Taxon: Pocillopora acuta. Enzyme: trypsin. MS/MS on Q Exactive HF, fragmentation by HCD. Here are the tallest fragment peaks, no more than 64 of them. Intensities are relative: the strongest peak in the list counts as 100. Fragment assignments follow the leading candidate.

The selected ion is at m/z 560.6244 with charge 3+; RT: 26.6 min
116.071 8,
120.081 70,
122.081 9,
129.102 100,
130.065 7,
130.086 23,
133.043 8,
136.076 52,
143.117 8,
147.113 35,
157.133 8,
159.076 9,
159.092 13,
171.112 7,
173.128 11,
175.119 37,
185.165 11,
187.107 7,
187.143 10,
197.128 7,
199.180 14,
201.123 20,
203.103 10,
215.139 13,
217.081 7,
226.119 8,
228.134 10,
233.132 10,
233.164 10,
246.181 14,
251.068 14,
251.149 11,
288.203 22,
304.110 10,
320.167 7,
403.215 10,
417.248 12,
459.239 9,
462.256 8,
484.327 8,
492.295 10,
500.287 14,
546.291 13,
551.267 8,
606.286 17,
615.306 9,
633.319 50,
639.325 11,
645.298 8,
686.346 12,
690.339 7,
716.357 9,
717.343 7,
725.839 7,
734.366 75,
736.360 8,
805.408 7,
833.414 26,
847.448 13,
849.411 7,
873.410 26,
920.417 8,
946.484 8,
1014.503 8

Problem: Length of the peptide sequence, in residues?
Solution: Its length is 15 residues.

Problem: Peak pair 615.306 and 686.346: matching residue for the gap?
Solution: The step is 71.040; alanine (A) has residue mass 71.037 and matches it.

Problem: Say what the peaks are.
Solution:
y1	175.119
y3	417.248
y4	546.291
y5	633.319
y6	734.366
y7	847.448
b2	228.134
b5	500.287
b6	615.306
b7	686.346
b8	833.414
b9	946.484
y6-18	716.357
y6-17	717.343
imm F	120.081

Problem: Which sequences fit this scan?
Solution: VQSKGDAFITSEIER [high, 99%]